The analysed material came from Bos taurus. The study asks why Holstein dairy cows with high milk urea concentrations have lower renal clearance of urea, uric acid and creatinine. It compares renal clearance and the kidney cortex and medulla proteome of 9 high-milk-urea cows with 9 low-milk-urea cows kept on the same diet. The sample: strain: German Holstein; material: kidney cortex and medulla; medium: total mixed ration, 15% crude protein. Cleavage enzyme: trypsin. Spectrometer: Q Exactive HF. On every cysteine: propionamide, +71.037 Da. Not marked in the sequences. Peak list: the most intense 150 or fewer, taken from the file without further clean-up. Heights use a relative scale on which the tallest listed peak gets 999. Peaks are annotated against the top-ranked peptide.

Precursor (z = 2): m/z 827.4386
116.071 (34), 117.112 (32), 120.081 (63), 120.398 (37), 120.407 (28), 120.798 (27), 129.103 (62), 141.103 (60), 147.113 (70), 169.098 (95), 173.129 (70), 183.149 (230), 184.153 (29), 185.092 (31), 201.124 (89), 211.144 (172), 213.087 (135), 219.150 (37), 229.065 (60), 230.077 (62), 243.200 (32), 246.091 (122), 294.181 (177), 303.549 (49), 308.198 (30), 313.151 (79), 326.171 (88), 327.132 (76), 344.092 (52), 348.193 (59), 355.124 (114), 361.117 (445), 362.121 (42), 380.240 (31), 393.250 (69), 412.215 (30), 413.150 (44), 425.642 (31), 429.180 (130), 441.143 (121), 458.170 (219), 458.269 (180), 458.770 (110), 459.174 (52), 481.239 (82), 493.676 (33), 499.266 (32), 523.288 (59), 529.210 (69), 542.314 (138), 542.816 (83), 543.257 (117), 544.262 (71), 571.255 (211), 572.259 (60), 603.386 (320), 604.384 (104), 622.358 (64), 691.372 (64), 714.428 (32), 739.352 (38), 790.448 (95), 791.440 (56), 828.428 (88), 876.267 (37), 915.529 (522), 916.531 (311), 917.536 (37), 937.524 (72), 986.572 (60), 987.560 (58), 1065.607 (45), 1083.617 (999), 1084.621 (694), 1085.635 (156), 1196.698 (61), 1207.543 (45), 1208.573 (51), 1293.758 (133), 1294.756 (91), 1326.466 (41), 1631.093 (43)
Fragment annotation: y1 (147.113), y2 (294.181), y3 (393.250), y5 (603.386), y8 (915.529), y8++ (458.269), y9 (986.572), y10 (1083.617), y10++ (542.314), y11 (1196.698), y12 (1293.758), b2 (246.091), b3 (361.117), b4 (458.170), b5 (571.255), y1-H2O (129.103), y10-H2O (1065.607), b2-NH3 (229.065), b3-NH3 (344.092), b4-NH3 (441.143), a5 (543.257), int. PA-CO (141.103), int. PA (169.098), int. PL-CO (183.149), int. PS (185.092), int. PL (211.144), int. DP (213.087), int. ND (230.077), int. PLP (308.198), int. PSQ (313.151), int. DPL (326.171), int. NDP (327.132), int. PAPSQ (481.239), int. PSQPI (523.288), int. PSQPIV (622.358), imm F (120.081), int. PL-CO M+1 (184.153), b3 M+1 (362.121), y8++ M+1 (458.770), b4 M+1 (459.174), y10++ M+1 (542.816), a5 M+1 (544.262), b5 M+1 (572.259), y5 M+1 (604.384), y8 M+1 (916.531), y8 M+2 (917.536), y10 M+1 (1084.621), y12 M+1 (1294.756)
Peptide: MNDPLPAPSQPIVFK
ID confidence: confident, 99%
Modified residues: none
Elemental formula: C76H120N18O21S
Theoretical neutral mass: 1652.8596 Da
Mass error: +1.8 ppm
Explained intensity: 79%
Measured neutral mass: 1652.863 Da
Residues whose order the peaks leave open: M1-N2, P8-Q10, P11-I12